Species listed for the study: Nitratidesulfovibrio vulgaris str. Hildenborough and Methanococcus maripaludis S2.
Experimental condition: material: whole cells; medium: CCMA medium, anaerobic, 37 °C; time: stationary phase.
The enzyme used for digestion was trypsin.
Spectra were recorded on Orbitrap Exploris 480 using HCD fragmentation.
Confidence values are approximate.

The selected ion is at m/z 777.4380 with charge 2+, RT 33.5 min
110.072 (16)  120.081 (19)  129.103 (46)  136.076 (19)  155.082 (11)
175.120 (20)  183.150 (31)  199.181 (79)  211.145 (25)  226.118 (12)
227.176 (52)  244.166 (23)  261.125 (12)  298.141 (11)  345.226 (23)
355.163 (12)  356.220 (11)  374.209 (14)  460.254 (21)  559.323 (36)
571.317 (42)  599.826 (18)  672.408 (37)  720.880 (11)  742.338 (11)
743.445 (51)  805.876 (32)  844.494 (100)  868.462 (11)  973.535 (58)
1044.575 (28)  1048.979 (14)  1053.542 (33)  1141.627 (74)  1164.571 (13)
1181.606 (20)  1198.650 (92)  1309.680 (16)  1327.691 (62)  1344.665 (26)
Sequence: ILEGPAETAIVDAVR
ID confidence: 99%
Other possibilities: none close
Mods: none | Monoisotopic mass: 1552.8461 Da | Matched intensity: 70% | Bond coverage: 12 of 14 | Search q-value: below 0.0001 | Protein: Universal stress protein family (DVU_0893, Q72DN6) | Protein's organism: Nitratidesulfovibrio vulgaris | Precursor neutral mass: 1552.861 Da | Residues whose order the peaks leave open: A13-V14
Peaks accounted for: 155.082 [int. GP], 175.120 [y1], 199.181 [a2], 226.118 [int. GPA], 227.176 [b2], 298.141 [int. PAE], 345.226 [y3], 355.163 [int. EGPA], 356.220 [b3], 460.254 [y4], 559.323 [y5], 571.317 [y11 2+], 599.826 [y12 2+], 672.408 [y6], 743.445 [y7], 844.494 [y8], 973.535 [y9], 1044.575 [y10], 1141.627 [y11], 1198.650 [y12], 1309.680 [y13-H2O], 1327.691 [y13]